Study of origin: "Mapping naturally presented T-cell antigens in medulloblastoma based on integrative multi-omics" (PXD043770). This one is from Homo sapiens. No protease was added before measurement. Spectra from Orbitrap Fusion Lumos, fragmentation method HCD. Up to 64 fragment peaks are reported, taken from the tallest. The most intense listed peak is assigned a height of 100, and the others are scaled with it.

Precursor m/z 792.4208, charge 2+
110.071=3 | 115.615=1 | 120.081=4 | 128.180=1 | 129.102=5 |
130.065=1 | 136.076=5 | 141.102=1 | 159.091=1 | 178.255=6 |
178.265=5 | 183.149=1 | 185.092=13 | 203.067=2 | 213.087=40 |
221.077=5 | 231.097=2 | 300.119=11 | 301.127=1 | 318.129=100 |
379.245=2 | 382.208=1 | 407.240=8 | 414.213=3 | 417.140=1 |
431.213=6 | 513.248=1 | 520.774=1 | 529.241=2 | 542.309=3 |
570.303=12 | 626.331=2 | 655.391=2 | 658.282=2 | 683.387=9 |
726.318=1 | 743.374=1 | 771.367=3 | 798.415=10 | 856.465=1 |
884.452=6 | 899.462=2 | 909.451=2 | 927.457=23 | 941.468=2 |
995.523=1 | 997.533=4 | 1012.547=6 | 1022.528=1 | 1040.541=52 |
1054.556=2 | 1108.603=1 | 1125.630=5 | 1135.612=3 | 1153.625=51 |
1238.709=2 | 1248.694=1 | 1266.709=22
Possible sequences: {"GVIHYIDELLIPDS": 0.99}
Precursor error: +1.7 ppm
Matched intensity: 89%
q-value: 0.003
Measured neutral mass: 1582.827 Da
Peak assignments:
ion	m/z
Imm-H	110.071
a2	129.102
Imm-Y	136.076
internal PD-28	185.092
y2-18	203.067
internal PD	213.087
y2	221.077
y3-18	300.119
internal HY	301.127
y3	318.129
a4	379.245
b4	407.240
internal IHY	414.213
y4	431.213
b9(2+)	520.774
internal HYID	529.241
a5	542.309
b5	570.303
a6	655.391
b6	683.387
b7	798.415
a8	899.462
b8-18	909.451
b8	927.457
a9	1012.547
b9-18	1022.528
b9	1040.541
a10	1125.630
b10-18	1135.612
b10	1153.625
a11	1238.709
b11-18	1248.694
b11	1266.709